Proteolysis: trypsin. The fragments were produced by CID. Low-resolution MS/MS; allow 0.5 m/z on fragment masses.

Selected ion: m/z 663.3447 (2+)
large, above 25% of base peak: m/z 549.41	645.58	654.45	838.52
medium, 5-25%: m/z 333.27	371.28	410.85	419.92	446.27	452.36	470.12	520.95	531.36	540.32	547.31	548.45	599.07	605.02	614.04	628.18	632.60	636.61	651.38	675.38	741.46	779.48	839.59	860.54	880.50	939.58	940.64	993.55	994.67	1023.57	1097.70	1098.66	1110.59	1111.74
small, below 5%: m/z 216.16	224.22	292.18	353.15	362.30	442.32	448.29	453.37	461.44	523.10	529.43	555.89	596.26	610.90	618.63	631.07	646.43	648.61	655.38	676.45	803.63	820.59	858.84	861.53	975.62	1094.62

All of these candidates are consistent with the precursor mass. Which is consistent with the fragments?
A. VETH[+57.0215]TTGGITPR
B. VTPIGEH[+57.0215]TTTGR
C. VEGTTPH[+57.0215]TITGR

Pick C, VEGTTPH[+57.0215]TITGR. b and y ions matched to peaks: 3 for A, 8 for B and 17 for C.

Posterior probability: 0.90
Peak assignments: 838.52 -> y7, 654.45 -> p-H2O^2, 549.41 -> y10^2, 839.59 -> y7 iso1, 1097.70 -> y10, 547.31 -> y5, 419.92 -> y7^2, 939.58 -> y8, 446.27 -> y4, 614.04 -> y11^2, 741.46 -> y6, 333.27 -> y3, 993.55 -> b9, 940.64 -> y8 iso1, 371.28 -> y6^2, 1023.57 -> y9-NH3, 548.45 -> y5 iso1, 779.48 -> b7, 880.50 -> b8, 520.95 -> y9^2, 1098.66 -> y10 iso1, 994.67 -> b9 iso1, 1094.62 -> b10, 820.59 -> y7-H2O, 975.62 -> b9-H2O, 529.43 -> y5-H2O